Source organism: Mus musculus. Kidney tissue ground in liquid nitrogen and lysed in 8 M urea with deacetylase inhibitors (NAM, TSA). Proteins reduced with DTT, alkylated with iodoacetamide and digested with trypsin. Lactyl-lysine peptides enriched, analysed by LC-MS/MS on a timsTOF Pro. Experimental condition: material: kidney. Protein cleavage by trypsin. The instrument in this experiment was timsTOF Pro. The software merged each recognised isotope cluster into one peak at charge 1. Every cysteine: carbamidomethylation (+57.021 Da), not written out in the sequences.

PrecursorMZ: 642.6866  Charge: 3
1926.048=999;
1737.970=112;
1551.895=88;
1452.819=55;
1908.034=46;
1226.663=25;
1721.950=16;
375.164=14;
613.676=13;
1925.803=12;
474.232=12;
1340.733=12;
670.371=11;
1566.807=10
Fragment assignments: 375.16: b(3) | 474.23: b(4) | 613.68: y(14)^3+ | 670.37: y(10)^2+ | 1226.66: y(9) | 1452.82: y(11) | 1551.90: y(12) | 1737.97: y(13) | 1926.05: prec
Possible identities:
  STWVILHHK[hydroxyisobutyryl]VYDLTK [30%]
  something else [70%]